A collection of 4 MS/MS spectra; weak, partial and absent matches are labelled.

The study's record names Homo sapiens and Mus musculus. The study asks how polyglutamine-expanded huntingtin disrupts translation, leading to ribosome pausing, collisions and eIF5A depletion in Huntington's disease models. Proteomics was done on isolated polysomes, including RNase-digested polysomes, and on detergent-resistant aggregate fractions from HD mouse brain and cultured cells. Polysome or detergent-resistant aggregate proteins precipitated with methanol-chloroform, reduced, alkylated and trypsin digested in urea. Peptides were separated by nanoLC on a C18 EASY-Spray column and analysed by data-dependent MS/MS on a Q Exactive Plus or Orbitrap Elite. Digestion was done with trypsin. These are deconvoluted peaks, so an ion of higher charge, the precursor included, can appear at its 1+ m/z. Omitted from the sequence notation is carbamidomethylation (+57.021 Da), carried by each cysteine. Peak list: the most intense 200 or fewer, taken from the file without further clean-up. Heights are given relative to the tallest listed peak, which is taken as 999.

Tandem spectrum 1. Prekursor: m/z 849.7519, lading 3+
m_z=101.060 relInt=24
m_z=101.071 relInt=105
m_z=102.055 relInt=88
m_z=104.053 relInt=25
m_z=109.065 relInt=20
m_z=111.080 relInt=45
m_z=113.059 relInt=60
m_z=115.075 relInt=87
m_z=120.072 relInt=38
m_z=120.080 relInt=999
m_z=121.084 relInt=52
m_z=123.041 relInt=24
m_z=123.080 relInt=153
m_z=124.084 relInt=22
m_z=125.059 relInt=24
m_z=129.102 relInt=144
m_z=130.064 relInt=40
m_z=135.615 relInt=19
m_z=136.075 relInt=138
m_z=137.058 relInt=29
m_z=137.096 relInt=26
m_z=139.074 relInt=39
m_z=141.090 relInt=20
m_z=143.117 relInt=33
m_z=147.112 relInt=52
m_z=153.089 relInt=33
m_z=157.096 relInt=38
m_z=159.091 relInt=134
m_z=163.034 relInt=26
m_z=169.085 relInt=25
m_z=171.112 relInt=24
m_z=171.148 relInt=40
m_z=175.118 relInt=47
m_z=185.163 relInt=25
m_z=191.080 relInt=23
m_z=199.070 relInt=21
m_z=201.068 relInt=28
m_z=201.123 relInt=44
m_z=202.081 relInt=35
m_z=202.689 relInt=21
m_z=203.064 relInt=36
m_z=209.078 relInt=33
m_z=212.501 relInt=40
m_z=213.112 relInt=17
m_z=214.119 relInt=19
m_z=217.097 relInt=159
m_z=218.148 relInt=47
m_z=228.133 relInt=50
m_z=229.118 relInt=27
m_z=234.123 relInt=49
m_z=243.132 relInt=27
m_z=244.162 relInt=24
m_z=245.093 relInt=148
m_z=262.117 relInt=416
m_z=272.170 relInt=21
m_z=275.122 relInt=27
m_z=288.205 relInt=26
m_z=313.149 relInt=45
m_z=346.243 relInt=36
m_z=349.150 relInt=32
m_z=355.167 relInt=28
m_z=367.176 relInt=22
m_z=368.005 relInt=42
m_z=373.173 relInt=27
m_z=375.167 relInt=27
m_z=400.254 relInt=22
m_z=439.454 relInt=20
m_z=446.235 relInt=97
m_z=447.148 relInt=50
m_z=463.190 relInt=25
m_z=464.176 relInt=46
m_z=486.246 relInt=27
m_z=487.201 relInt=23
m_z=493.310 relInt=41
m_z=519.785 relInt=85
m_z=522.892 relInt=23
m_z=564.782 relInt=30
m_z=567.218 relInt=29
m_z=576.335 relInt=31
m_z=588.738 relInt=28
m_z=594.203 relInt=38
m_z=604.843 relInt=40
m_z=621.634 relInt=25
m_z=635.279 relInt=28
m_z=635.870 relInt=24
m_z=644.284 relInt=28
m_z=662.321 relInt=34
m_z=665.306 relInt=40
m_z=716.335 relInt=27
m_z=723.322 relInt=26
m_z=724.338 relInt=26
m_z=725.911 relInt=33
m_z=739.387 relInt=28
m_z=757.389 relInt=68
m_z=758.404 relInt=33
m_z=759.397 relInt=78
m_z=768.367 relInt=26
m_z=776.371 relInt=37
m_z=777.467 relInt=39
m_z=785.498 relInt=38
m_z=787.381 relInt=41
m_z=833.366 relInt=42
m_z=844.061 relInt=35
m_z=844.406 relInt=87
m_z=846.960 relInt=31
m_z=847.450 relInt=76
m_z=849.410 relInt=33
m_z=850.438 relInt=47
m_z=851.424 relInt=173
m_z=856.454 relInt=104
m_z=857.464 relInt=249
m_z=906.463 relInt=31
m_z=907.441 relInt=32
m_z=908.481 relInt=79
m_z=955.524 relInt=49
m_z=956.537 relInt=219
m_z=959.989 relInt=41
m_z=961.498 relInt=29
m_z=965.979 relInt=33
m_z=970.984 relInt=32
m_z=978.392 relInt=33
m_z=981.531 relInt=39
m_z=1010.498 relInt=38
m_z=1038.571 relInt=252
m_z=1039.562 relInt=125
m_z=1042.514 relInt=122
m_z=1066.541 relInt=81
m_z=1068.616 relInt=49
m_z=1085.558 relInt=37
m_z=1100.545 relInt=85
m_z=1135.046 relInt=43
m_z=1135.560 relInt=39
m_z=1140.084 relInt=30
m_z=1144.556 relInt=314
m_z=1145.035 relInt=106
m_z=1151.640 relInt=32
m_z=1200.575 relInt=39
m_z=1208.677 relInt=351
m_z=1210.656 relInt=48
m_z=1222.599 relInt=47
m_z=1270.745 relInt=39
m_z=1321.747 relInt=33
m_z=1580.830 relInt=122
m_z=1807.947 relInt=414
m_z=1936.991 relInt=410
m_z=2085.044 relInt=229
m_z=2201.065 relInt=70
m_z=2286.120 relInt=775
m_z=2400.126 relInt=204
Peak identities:
  147.11 y1
  218.15 y2
  346.24 y3
  493.31 y4
  777.47 y7
  981.53 y9
  1038.57 y10
  519.79 y10++
  1151.64 y11
  576.34 y11++
  1208.68 y12
  604.84 y12++
  1321.75 y13
  725.91 y14++
  846.96 y16++
  1807.95 y17
  1936.99 y18
  1042.51 y19++
  2286.12 y21
  2400.13 y22
  1200.58 y22++
  262.12 b2
  349.15 b3
  464.18 b4
  129.10 y1-H2O
  201.12 y2-NH3
  959.99 y18-H2O++
  1135.05 y21-NH3++
  245.09 b2-NH3
  447.15 b4-NH3
  234.12 a2
  844.06 precursor-NH3+++
  143.12 int(IG-CO)
  171.11 int(IG)
  202.08 int(NS)
  203.06 int(SD)
  228.13 int(QV)
  229.12 int(DI)
  243.13 int(IE)
  487.20 int(EDIE)
  101.07 immonium Q
  102.06 immonium E
  120.08 immonium F
  121.08 immonium F M+1
Rank 1: FNSDFEDIEEIGLGGFGQVFKAK
P(correct): 99%

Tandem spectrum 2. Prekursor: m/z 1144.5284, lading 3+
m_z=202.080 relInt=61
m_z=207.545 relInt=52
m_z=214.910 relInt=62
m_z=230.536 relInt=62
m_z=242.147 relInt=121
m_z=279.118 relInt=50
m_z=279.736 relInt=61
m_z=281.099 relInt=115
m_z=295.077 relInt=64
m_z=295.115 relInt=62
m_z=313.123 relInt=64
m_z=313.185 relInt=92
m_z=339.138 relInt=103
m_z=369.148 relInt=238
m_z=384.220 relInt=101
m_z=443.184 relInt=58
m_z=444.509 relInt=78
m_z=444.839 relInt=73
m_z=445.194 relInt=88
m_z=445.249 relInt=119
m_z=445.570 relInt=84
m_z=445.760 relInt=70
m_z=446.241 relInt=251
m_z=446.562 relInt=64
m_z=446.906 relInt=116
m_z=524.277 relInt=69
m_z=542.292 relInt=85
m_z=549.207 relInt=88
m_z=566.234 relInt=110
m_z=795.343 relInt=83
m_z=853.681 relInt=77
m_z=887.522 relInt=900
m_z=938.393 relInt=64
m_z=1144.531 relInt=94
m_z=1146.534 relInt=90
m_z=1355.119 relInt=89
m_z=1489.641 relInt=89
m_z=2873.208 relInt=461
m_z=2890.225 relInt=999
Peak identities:
  566.23 y6
  795.34 y9
  2890.23 y31
  242.15 b2
  313.19 b3
  384.22 b4
  542.29 b6
  549.21 y6-NH3
  938.39 y20-H2O++
  2873.21 y31-NH3
  524.28 b6-H2O
  202.08 int(SN)
Rank 1: IQAAASPPANATAASDTNAGDRGQTNNAASASASNST
P(correct): 60%

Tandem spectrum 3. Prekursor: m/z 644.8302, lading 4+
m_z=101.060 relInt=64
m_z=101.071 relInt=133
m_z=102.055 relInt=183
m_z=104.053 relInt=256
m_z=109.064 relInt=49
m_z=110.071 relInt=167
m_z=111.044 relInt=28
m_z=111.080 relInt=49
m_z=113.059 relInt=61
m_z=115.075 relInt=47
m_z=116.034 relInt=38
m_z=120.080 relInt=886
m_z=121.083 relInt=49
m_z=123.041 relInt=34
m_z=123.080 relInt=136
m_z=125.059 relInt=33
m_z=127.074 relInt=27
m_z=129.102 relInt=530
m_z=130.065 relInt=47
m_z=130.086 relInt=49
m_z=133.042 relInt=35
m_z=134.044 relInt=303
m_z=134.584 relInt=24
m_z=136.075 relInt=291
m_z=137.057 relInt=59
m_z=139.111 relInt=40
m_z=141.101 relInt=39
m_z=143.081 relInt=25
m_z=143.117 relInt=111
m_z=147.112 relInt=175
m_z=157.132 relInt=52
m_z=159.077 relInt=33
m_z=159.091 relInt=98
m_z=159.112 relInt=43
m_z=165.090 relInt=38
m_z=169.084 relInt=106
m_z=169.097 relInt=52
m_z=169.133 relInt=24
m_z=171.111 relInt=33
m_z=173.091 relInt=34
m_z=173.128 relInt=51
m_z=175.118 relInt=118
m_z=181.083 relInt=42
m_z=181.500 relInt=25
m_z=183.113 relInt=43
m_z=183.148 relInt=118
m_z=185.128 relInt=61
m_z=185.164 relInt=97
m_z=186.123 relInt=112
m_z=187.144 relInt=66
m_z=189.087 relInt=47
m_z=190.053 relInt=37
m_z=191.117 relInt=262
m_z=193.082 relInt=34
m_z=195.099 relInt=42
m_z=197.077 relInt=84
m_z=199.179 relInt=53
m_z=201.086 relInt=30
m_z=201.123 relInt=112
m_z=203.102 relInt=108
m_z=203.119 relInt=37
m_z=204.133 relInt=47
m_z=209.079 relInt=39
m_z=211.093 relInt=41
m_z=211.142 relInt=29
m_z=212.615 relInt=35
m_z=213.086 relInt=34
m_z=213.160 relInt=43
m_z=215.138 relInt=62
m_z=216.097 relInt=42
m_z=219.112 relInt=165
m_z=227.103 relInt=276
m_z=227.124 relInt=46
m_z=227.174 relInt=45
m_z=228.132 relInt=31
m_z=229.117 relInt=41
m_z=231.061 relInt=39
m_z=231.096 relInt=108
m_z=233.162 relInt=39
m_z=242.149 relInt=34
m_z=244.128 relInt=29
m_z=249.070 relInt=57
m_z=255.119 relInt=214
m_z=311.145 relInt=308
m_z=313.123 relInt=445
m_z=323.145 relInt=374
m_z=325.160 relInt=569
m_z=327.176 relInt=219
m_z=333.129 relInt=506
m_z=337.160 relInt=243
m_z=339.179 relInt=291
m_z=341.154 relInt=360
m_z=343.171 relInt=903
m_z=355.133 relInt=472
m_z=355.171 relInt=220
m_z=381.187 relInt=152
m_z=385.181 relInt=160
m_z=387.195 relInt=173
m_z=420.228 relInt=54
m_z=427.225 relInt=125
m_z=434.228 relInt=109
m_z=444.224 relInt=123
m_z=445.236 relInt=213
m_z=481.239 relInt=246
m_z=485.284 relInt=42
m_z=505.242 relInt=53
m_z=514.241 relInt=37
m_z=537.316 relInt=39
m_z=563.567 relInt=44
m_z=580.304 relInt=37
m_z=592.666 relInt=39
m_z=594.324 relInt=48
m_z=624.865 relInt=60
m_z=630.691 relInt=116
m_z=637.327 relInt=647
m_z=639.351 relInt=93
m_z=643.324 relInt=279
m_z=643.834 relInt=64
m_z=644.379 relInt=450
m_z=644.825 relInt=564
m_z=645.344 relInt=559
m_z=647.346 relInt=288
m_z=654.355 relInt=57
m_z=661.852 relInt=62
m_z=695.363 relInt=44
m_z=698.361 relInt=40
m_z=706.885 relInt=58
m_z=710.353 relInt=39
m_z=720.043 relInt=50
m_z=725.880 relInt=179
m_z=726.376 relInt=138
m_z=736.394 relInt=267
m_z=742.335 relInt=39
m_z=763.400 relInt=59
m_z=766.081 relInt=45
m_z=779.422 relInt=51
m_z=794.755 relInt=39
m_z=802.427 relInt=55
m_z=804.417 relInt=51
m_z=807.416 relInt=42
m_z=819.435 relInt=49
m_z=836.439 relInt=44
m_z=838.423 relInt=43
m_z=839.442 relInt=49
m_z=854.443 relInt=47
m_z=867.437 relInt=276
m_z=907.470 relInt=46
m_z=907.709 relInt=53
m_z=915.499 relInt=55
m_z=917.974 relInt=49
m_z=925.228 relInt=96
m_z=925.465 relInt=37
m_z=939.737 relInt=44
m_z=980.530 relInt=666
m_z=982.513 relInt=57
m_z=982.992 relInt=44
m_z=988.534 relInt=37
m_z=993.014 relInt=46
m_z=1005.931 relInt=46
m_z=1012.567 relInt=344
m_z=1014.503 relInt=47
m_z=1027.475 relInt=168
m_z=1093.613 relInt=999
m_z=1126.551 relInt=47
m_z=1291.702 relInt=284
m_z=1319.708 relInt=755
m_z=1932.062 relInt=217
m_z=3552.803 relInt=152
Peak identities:
  147.11 y1
  204.13 y2
  481.24 y4
  580.30 y5
  637.33 y6
  736.39 y7
  1027.48 y10
  514.24 y10++
  1126.55 y11
  434.23 b7++
  980.53 b8
  1093.61 b9
  1319.71 b11
  725.88 b12++
  129.10 y1-H2O
  130.09 y1-NH3
  186.12 y2-H2O
  819.44 y8-CH4SO
  505.24 y10-H2O++
  644.83 precursor++++
  244.13 int(VGS)
  102.06 immonium E
  104.05 immonium M
  110.07 immonium H
  136.08 immonium Y
  726.38 b12++ M+1
Rank 1: THLRDMIILPEMVGSM[Oxidation]VGVYNGK
P(correct): 98%

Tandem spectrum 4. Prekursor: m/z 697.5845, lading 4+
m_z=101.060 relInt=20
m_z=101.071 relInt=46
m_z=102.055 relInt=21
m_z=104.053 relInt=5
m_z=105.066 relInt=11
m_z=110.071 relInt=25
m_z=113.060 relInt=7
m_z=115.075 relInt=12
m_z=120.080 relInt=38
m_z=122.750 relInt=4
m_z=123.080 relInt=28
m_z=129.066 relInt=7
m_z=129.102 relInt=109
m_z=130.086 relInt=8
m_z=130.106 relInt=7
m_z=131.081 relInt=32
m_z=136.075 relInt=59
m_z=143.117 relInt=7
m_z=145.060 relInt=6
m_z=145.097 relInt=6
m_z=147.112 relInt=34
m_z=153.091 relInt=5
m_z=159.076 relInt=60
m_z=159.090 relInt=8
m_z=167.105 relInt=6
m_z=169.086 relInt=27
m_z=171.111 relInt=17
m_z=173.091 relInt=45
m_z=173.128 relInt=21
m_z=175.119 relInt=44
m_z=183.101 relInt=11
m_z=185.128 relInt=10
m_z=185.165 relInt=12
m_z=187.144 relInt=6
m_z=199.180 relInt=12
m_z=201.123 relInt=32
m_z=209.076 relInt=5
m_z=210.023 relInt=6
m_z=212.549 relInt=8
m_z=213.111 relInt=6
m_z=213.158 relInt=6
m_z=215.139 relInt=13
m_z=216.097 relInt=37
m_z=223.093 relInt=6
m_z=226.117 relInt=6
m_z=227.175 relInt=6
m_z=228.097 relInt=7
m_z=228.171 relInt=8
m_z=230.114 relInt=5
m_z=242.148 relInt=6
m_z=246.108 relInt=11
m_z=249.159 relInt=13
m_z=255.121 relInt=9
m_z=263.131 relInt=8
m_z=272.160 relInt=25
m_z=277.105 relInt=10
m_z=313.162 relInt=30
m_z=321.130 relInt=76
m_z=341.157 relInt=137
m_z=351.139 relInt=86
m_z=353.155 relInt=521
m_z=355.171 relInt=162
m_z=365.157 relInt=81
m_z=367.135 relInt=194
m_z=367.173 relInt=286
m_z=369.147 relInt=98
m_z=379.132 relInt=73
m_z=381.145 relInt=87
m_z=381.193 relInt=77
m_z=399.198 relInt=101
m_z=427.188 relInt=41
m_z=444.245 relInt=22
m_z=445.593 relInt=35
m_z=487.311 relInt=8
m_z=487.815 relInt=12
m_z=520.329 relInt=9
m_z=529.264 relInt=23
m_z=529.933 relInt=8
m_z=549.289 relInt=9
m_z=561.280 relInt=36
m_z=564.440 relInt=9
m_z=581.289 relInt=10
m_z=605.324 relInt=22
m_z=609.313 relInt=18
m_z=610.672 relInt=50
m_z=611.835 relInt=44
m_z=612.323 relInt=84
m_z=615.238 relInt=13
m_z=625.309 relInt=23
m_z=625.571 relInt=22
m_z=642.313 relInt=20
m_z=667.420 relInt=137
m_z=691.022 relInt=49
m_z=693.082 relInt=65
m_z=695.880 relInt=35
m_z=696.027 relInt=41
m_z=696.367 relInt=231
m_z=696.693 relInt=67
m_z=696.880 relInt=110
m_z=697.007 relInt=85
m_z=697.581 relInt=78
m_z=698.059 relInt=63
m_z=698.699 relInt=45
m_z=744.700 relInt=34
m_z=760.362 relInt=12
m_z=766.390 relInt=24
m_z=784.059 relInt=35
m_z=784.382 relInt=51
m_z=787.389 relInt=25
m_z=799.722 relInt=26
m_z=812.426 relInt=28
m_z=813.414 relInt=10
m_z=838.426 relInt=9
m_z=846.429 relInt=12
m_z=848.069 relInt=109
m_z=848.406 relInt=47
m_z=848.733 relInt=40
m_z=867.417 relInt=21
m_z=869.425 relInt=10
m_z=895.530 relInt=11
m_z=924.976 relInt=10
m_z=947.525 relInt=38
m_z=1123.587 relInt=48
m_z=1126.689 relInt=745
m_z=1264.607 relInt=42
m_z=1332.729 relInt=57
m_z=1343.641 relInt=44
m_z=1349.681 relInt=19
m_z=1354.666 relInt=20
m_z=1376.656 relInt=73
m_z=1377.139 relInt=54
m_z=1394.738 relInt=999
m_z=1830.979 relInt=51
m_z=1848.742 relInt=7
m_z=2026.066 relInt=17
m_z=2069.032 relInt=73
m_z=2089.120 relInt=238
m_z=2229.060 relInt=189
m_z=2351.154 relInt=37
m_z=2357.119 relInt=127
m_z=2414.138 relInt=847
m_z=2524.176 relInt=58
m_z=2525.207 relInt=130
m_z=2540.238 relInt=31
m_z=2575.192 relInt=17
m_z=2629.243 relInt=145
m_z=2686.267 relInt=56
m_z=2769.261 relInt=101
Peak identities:
  175.12 y1
  947.53 y8
  2069.03 y17
  2229.06 y18
  2357.12 y19
  2414.14 y20
  848.07 y21+++
  2629.24 y22
  2686.27 y23
  1343.64 y23++
  159.08 b2
  246.11 b3
  784.38 y13-NH3++
  2524.18 y21-H2O
  2525.21 y21-NH3
  228.10 b3-H2O
  131.08 a2
  693.08 precursor-H2O++++
  697.58 precursor++++
  101.07 immonium Q
  102.06 immonium E
  104.05 immonium M
  120.08 immonium F
  848.41 y21+++ M+1
  848.73 y21+++ M+2
Rank 1: TGSQGQCTQVRVEFM[Oxidation]DDTSRSIIR
P(correct): 90%